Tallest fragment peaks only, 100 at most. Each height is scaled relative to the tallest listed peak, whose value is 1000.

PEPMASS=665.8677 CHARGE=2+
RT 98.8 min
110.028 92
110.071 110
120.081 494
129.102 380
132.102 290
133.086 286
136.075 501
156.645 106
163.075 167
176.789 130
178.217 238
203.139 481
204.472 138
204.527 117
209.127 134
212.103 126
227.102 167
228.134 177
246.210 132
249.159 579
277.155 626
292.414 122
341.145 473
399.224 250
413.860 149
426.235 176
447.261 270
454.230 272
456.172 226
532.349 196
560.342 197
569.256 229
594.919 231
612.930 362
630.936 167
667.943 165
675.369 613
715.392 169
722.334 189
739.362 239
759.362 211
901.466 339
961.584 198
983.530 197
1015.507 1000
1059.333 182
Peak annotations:
132.102	y1 +L
203.139	y2 +A
277.155	b2 +YL
447.261	b4 +IG
560.342	b5 +L
675.369	b6 +D
901.466	b8 +PE
1015.507	b9 +N
249.159	a2
532.349	a5
341.145	int PEN
399.224	int IGLD
454.230	int PENL
456.172	int DPEN
136.075	imm Y
Rank 1: YLIGLDPENLAL 99%
Modifications: none
Molecular formula: C62H99N13O19
Precursor error: +2.1 ppm
Intensity explained: 51%
Bonds covered: 8 of 11
Neutral mass: 1329.721 Da
Residues whose order the peaks leave open: Y1-L2, I3-G4, P7-E8

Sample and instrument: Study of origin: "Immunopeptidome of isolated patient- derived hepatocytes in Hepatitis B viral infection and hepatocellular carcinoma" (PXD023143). Sample from Homo sapiens. The peptides under study were measured in the absence of a protease digestion step. Mass spectrometer: Orbitrap Fusion Lumos. Fragmentation method: HCD.